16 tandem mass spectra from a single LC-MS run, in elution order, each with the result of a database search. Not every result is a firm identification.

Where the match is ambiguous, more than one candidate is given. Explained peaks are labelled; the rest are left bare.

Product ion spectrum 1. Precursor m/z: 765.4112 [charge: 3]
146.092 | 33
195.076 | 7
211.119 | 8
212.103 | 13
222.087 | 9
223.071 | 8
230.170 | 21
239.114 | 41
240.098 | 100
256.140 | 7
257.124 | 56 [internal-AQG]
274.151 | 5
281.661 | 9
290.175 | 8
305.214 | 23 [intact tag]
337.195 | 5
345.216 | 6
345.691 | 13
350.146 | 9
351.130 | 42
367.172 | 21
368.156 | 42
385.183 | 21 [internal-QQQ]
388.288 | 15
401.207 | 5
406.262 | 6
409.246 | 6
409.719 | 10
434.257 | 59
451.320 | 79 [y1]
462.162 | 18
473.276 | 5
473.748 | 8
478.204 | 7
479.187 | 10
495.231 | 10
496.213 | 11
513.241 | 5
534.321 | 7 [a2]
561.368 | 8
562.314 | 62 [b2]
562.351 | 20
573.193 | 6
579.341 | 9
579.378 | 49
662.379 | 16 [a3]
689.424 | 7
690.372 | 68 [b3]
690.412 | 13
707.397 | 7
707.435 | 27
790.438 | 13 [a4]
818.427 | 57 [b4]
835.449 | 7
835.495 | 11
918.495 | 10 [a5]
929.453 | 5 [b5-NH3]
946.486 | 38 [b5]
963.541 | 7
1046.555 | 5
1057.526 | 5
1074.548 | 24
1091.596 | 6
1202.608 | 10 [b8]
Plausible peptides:
* (tmtpro)-QEQQQAQGQEERVK(tmtpro) - about even, 60%

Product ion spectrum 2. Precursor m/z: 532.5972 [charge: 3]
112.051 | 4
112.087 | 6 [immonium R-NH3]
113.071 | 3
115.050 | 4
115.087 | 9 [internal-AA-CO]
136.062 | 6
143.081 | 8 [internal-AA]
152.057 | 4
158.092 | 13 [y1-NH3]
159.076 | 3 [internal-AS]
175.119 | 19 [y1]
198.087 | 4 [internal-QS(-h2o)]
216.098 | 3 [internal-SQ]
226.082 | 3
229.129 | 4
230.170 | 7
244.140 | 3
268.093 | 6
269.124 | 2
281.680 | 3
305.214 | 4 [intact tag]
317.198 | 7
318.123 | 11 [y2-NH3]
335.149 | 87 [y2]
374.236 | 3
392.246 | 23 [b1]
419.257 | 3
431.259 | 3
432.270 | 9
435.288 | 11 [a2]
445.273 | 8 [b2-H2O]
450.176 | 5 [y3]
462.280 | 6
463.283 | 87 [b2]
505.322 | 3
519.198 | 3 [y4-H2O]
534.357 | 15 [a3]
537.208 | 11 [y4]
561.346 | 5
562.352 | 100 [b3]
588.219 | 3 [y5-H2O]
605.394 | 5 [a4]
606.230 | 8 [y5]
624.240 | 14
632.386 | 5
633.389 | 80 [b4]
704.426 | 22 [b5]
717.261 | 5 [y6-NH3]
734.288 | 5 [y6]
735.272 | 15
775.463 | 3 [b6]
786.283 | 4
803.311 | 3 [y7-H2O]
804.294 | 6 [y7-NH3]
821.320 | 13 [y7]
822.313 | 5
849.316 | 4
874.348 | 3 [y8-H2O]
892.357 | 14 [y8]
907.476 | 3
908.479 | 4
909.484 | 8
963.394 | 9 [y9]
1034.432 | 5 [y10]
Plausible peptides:
* (tmtpro)-SAVAAASQS(-h2o)SDC(cam)R - about even, 45%
* (tmtpro)-SAVAAAS(-h2o)QSSDC(cam)R - less likely, 35%
* (tmtpro)-SAVAAASQSS(-h2o)DC(cam)R - less likely, 5%
Species: Homo sapiens

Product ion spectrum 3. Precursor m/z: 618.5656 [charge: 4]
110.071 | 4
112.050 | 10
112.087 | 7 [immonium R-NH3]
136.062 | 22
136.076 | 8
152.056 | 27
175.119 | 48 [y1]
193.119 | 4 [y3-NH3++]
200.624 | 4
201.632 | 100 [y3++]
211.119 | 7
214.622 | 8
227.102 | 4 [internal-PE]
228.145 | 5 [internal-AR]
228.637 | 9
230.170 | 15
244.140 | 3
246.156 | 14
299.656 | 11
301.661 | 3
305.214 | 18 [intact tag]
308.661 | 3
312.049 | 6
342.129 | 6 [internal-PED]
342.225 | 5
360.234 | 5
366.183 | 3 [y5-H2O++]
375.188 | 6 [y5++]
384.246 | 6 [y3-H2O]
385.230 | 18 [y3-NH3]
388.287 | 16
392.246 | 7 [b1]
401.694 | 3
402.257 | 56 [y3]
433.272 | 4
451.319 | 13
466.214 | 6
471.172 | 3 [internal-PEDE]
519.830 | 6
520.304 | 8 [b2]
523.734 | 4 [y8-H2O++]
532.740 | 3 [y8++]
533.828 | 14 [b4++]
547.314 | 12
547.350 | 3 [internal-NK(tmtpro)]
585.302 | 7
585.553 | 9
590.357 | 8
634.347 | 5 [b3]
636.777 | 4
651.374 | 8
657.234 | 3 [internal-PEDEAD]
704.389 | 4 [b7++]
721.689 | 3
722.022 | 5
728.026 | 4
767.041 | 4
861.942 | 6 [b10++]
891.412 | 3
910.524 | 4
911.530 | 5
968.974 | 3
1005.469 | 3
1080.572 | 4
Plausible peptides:
* (tmtpro)-SQNK(tmtpro)PEDEADEW(diox)ARR - highly likely, 85%
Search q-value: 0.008; Species: Homo sapiens

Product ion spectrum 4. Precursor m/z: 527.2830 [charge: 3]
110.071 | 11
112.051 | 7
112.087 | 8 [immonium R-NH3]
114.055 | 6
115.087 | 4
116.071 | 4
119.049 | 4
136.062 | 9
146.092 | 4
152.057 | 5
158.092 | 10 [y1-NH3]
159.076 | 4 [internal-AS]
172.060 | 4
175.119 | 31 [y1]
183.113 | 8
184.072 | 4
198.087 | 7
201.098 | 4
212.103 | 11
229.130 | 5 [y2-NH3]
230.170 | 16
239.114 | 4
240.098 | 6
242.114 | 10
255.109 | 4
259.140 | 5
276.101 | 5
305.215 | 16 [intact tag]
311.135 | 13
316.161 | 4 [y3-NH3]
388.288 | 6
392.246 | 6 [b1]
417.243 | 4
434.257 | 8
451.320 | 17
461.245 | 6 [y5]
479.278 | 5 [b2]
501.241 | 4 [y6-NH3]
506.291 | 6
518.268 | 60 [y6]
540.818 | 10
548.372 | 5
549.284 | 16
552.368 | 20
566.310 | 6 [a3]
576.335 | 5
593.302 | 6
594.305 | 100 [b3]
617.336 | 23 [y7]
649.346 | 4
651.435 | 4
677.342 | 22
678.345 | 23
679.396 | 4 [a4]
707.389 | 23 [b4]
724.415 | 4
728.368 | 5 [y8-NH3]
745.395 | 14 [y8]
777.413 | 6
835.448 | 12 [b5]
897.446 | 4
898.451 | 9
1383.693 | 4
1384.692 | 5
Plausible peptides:
* (tmtpro)-SSDLQQVGGASAR - almost certain, 99%
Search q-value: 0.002; Species: Homo sapiens

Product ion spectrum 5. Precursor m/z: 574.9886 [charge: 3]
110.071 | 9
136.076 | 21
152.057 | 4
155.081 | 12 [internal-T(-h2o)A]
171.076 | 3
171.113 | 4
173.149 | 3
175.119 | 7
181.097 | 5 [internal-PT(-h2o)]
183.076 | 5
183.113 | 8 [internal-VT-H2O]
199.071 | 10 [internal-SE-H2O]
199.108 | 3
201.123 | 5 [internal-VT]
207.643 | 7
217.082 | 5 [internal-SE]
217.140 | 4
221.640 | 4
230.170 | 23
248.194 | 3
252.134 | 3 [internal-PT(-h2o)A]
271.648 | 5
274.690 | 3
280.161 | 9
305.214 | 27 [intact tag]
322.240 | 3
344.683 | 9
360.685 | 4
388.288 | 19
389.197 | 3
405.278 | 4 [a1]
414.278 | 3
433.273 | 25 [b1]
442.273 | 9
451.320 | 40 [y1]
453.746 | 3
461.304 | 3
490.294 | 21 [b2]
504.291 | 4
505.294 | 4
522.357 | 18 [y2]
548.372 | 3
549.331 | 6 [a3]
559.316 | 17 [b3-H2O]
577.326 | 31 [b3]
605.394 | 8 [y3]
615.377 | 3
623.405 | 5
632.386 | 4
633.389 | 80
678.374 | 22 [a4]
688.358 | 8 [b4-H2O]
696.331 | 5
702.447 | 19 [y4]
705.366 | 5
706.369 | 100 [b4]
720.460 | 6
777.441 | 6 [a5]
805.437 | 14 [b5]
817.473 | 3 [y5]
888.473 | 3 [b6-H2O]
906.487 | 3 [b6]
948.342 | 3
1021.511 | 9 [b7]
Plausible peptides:
* (tmtpro)-QGSEVTDPT(-h2o)AK(tmtpro) - about even, 60%
* (tmtpro)-QGSEVTD(-h2o)PTAK(tmtpro) - less likely, 20%
Species: Homo sapiens

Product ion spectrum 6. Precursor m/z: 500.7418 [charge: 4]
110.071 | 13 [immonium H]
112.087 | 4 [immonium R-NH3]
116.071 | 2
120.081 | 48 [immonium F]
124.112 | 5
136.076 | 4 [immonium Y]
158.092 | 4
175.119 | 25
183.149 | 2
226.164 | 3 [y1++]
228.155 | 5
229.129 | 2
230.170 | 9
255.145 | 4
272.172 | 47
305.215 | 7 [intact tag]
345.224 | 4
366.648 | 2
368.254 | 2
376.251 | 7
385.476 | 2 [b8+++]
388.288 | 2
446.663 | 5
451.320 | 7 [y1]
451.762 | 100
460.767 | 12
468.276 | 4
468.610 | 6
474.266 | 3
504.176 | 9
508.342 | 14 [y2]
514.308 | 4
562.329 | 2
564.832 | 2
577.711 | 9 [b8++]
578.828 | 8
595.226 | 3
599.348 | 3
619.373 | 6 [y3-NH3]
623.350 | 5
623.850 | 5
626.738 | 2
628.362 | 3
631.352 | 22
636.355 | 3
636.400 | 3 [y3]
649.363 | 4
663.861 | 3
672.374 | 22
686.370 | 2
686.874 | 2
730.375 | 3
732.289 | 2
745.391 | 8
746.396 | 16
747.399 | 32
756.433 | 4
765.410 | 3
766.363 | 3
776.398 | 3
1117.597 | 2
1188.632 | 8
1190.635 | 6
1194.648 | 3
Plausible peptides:
* FDC(cam)HYC(cam)RDPLQGK(tmtpro) - about even, 55%

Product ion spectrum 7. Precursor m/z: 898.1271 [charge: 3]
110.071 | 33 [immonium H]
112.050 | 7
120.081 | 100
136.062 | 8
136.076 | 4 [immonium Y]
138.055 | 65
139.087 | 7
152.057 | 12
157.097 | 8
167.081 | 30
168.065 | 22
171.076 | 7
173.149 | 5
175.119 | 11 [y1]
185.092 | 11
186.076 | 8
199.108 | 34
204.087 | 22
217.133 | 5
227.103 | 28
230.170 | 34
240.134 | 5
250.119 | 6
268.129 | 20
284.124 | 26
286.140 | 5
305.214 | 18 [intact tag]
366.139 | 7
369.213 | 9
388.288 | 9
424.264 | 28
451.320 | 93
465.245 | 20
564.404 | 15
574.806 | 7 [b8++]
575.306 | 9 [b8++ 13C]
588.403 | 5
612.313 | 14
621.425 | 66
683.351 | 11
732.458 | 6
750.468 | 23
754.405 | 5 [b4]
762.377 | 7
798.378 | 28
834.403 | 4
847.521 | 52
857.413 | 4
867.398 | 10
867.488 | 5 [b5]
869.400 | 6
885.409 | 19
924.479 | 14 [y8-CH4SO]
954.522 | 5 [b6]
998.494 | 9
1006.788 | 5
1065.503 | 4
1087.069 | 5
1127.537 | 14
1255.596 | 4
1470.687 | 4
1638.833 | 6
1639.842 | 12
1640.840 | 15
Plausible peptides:
* (tmtpro)-QYGTISHGIVEVDPM(ox)LTPEER via the M+1 peak - less likely, 25%
* (tmtpro)-QYGTISHGIVEVDP(ox)MLTPEER via the M+1 peak - less likely, 5%
* (tmtpro)-QYGTISHGIVEVDPMLTP(ox)EER via the M+1 peak - less likely, 5%

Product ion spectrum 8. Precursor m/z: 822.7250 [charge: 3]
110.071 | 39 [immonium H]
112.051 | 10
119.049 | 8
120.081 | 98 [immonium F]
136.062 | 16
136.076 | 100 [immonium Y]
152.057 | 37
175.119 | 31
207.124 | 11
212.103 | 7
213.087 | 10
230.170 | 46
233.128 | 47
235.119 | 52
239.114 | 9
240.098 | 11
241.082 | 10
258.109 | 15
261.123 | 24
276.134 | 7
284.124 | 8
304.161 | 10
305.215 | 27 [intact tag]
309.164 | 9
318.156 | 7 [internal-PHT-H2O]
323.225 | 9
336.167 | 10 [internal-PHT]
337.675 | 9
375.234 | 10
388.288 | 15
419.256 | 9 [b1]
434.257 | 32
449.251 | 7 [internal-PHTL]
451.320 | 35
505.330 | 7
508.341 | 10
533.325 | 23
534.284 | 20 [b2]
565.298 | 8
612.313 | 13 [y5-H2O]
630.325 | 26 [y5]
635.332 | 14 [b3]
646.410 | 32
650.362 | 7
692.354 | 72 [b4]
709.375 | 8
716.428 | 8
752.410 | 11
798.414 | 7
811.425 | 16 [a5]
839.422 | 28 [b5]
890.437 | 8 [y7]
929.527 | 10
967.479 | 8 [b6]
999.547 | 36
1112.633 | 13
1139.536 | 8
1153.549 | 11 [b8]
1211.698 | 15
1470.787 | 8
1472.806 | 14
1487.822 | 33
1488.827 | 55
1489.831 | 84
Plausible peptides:
* (tmtpro)-NDTGFQEGYPYPYPHTLY - almost certain, 99%
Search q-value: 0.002; Species: Homo sapiens

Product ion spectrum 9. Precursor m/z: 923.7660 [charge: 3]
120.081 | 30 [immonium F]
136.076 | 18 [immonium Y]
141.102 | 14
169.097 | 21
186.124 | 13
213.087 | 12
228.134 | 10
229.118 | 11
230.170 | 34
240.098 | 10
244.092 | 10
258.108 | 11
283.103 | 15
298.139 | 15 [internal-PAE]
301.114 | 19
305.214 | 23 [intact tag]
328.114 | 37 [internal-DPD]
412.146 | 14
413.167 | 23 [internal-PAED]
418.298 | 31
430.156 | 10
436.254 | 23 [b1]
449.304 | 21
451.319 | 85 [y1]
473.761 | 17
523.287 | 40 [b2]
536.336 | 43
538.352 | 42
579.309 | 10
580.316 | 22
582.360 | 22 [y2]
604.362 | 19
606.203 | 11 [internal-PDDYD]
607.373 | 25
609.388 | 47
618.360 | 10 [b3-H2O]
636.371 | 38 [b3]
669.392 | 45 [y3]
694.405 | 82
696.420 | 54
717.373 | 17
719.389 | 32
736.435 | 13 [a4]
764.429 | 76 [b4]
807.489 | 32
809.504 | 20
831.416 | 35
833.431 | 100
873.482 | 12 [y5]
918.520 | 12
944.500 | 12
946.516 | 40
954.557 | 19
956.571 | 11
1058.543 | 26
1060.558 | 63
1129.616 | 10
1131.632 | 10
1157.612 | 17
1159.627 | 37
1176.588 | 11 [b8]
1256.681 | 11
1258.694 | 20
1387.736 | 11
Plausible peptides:
* (tmtpro)-MSIQPAEDPDDYDDGFSMK(tmtpro) - almost certain, 99%
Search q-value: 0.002; Species: Homo sapiens

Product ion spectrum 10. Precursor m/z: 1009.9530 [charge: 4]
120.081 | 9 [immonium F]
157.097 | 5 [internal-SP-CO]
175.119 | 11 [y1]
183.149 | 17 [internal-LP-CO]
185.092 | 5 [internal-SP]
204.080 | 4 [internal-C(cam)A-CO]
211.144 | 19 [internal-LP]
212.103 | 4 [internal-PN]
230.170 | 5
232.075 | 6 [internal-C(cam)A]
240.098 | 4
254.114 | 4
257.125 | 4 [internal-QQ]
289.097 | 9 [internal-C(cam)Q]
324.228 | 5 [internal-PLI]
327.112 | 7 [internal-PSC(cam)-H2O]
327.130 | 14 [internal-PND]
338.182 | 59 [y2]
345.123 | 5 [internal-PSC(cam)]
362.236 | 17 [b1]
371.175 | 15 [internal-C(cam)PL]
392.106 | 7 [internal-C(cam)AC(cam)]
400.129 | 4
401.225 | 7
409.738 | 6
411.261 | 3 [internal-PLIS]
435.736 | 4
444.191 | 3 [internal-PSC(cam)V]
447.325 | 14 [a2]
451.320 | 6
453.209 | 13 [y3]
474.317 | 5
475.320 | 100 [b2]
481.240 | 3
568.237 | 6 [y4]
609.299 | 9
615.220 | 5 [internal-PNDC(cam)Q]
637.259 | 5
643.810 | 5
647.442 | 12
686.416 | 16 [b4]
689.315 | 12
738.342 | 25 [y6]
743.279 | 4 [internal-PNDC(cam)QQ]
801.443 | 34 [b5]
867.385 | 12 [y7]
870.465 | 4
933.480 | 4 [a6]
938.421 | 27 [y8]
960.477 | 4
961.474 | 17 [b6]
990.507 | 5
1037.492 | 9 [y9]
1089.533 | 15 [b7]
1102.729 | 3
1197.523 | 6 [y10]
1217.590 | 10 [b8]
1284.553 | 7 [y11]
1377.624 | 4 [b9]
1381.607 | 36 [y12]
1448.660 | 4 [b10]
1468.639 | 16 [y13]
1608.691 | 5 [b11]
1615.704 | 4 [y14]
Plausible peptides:
* (tmtpro)-GLPNDC(cam)QQC(cam)AC(cam)PLISSSNNFSPSC(cam)VAEGLDDYR via the M+1 peak - highly likely, 95%
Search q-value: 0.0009; Species: Homo sapiens

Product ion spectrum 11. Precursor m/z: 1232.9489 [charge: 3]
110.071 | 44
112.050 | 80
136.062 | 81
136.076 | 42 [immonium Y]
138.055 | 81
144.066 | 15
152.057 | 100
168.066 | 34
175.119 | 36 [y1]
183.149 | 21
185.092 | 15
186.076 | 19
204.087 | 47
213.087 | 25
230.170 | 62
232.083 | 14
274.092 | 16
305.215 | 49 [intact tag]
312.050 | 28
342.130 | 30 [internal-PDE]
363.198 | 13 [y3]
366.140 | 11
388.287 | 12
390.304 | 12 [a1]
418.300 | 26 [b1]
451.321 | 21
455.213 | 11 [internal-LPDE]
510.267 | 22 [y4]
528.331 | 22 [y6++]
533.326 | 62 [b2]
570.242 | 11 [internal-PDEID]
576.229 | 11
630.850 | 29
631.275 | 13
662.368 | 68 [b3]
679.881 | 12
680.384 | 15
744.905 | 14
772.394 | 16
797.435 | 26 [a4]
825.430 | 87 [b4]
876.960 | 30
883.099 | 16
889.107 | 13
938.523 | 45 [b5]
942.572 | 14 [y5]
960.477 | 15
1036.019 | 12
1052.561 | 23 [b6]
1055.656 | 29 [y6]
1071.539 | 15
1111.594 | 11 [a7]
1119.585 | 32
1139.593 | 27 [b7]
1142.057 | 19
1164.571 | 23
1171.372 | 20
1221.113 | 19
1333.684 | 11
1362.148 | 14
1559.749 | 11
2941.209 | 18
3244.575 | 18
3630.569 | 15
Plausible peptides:
* (tmtpro)-LDEYLNSPLPDEIDENSM(ox)EDIK(tmtpro)FSTR via the M+2 peak - about even, 55%
* (tmtpro)-LDEYLNSP(ox)LPDEIDENSMEDIK(tmtpro)FSTR via the M+2 peak - less likely, 15%
* (tmtpro)-LDEYLNSPLP(ox)DEIDENSMEDIK(tmtpro)FSTR via the M+2 peak - less likely, 15%
Species: Homo sapiens

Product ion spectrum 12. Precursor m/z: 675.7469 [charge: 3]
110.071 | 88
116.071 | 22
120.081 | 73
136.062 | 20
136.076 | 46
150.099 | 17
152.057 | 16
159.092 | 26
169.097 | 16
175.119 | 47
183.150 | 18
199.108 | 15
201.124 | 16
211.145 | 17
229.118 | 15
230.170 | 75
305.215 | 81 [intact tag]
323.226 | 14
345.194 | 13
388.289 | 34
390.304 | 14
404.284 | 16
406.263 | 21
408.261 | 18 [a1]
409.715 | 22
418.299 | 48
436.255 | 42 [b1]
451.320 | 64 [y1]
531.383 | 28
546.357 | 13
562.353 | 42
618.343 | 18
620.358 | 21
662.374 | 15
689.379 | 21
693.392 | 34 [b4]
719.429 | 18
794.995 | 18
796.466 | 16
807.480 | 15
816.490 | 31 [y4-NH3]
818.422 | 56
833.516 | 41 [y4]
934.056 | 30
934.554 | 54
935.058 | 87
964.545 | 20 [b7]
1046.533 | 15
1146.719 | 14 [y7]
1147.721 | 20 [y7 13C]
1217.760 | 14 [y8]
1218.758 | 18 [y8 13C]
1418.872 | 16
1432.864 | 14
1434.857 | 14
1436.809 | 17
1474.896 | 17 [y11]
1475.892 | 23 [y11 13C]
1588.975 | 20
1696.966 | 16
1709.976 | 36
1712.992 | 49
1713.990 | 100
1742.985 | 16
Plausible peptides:
* (tmtpro)-MLGSLASIIPERK(tmtpro) via the M+2 peak - almost certain, 99%
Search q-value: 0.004; Species: Homo sapiens

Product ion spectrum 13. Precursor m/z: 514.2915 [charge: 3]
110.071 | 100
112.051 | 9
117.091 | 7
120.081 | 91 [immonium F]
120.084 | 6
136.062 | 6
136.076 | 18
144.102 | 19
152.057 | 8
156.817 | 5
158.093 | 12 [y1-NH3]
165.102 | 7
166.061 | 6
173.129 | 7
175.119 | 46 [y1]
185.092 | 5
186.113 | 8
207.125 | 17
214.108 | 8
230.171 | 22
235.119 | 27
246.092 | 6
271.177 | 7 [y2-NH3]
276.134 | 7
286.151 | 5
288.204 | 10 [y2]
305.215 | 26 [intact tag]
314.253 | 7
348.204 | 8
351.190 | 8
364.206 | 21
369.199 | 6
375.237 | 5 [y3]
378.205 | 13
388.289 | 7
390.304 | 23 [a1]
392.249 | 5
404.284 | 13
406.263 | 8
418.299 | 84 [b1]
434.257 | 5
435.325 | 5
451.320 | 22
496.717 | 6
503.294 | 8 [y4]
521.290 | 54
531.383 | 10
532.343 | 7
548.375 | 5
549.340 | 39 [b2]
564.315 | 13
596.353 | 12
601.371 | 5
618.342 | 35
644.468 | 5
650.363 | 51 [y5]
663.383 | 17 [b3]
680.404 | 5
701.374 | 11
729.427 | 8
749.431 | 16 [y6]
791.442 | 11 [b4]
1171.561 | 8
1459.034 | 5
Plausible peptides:
* (tmtpro)-IMNQVFQSLR via the M+1 peak - almost certain, 99%
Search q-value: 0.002; Species: Homo sapiens

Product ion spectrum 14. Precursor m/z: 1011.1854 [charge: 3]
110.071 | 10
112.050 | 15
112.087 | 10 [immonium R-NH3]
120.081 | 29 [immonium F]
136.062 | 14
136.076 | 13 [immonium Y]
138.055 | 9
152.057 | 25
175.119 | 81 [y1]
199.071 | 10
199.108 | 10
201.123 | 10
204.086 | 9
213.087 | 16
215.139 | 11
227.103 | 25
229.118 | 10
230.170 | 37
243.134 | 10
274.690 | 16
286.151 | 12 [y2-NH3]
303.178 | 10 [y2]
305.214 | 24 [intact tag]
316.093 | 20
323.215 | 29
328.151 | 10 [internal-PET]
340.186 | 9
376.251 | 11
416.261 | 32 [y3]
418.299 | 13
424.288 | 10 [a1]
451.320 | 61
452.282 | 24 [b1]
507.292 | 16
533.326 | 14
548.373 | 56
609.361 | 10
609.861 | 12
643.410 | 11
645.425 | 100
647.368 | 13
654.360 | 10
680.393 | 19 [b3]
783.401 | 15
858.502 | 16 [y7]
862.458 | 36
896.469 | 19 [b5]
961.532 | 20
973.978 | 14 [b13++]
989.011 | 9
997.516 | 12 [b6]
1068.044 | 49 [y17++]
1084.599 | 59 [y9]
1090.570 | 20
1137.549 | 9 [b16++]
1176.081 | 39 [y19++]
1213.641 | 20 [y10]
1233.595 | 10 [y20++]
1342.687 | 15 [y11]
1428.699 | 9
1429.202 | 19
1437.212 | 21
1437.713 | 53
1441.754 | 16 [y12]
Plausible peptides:
* (tmtpro)-FLDTDTIC(cam)YRVEEPETLVELQR via the M+1 peak - almost certain, 99%
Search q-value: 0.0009; Species: Homo sapiens

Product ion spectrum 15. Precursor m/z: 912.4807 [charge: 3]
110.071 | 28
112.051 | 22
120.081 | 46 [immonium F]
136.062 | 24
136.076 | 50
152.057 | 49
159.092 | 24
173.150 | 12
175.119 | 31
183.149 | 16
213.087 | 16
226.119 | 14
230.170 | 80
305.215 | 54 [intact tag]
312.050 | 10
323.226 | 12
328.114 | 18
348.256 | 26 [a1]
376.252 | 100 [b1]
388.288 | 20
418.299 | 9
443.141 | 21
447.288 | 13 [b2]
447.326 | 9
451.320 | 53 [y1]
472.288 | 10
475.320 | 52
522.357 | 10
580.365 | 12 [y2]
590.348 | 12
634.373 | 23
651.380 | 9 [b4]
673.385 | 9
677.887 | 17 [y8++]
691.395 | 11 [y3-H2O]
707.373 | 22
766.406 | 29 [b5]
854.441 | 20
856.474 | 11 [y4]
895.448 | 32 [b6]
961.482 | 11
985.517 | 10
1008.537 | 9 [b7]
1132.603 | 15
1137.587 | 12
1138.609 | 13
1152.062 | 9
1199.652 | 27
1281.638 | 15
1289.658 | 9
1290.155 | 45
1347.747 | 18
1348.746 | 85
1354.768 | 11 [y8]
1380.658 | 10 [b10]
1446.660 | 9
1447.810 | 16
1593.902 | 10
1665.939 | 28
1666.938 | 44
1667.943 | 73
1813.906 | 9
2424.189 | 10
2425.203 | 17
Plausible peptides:
* (tmtpro)-AAGFDEIEQDLTQRFEEK(tmtpro) via the M+1 peak - almost certain, 99%
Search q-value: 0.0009; Species: Homo sapiens

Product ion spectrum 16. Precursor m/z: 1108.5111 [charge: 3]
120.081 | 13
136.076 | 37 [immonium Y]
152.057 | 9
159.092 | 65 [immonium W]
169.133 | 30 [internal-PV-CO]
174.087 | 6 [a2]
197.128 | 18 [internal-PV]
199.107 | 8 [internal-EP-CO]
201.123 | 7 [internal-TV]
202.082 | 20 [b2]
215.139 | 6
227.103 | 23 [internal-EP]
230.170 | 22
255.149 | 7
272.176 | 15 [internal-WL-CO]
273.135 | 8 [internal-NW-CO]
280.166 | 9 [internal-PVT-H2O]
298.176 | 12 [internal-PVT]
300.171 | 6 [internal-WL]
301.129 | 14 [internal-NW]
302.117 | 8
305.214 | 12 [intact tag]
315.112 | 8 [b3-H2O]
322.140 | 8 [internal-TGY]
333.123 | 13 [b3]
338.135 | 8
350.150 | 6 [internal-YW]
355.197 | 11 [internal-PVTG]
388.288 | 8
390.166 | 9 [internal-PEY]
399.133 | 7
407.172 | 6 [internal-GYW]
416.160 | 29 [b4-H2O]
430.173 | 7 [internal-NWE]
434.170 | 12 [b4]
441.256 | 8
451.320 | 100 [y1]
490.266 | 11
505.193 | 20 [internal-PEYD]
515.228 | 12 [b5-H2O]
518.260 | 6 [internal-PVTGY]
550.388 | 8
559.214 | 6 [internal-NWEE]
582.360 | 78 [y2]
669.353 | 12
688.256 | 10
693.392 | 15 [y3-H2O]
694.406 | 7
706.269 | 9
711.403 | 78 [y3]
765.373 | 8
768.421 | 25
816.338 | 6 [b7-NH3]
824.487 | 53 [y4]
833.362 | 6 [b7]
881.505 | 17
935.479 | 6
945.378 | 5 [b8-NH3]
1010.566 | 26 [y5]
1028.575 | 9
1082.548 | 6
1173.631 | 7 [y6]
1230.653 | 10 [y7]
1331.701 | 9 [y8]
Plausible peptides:
* NSMTVNWEEPEYDGGSPVTGYWLEMK(tmtpro) - highly likely, 90%
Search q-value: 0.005; Species: Homo sapiens

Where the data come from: Organism of origin: Homo sapiens. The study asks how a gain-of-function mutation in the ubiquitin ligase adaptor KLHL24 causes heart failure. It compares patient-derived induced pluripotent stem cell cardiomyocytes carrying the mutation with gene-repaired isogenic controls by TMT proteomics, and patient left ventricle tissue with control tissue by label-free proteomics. The proteins were cleaved with trypsin. Instrument and fragmentation method: Orbitrap Exploris 480, HCD.